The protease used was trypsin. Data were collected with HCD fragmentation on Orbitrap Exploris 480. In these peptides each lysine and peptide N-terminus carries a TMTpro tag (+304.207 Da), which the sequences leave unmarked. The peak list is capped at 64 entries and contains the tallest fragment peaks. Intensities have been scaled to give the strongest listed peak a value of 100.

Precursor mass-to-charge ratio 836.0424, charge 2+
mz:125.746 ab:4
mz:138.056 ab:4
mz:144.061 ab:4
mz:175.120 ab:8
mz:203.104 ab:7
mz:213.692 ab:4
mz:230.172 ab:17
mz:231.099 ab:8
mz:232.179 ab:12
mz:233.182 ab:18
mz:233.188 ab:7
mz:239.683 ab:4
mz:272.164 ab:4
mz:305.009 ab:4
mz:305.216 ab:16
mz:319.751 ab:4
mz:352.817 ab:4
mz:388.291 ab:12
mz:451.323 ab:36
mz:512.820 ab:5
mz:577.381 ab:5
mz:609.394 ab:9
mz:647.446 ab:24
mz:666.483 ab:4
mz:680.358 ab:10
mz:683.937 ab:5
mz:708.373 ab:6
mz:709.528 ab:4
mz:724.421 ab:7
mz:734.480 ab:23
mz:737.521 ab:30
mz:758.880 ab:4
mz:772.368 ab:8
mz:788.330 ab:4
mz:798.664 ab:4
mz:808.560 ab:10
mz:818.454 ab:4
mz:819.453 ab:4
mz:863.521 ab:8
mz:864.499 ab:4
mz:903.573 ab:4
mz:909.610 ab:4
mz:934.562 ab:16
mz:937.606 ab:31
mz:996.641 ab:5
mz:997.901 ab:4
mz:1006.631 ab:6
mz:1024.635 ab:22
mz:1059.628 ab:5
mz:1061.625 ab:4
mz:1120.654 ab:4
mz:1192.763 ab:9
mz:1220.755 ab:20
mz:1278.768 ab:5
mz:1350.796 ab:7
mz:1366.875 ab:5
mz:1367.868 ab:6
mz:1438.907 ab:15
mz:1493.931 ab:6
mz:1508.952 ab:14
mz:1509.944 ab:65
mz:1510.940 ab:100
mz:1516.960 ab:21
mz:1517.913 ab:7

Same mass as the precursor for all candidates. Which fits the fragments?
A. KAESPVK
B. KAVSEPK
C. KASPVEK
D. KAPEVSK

Answer: A
Matched ions (b and y): 11 for A, 6 for B, 6 for C and 6 for D.

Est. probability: 98%
Fragment ions: {"451.323": "y1+", "647.446": "y3+", "734.480": "y4+", "863.521": "y5+", "934.562": "y6+", "737.521": "b1+", "808.560": "b2+", "937.606": "b3+", "1024.635": "b4+", "512.820": "b4++", "1220.755": "b6+", "1006.631": "b4-H2O+", "709.528": "a1+", "909.610": "a3+", "996.641": "a4+", "1192.763": "a6+", "305.216": "intact tag"}